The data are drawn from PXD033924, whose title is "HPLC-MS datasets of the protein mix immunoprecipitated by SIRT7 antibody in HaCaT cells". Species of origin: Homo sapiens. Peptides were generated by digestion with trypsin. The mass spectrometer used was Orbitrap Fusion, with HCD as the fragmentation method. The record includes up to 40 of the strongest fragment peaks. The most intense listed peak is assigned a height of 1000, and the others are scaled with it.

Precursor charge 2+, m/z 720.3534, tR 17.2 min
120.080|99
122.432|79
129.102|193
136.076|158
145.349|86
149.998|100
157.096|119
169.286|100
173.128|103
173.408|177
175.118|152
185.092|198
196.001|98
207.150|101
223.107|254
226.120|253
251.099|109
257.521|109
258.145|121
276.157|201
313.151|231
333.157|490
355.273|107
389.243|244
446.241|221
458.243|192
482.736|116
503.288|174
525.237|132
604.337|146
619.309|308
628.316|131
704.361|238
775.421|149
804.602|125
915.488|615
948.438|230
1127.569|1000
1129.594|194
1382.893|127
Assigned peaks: 503.288 (y(5)) | 604.337 (y(6) +T) | 915.488 (y(9) +PVD) | 458.243 (y(9)++) | 1127.569 (y(11) +PD) | 628.316 (y(12)++ +Q) | 185.092 (b(2) +SP) | 313.151 (b(3) +Q) | 525.237 (b(5) +PD) | 129.102 (y(1)-H2O) | 619.309 (y(12)-H2O++) | 157.096 (a(2)) | 226.120 (int(PQ))
Peptide: SPQPDPVDTPASTK (90%)
Calculated mass: 1438.6940 Da | Precursor error: -1.2 ppm | Matched intensity: 46% | Bonds covered: 5 of 13 | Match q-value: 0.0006 | Source protein: Proliferation marker protein Ki-67 (MKI67, P46013) | Observed mass: 1438.692 Da | Order not fixed by the main ion series: S1-P2, P4-D5, P6-D8, P10-K14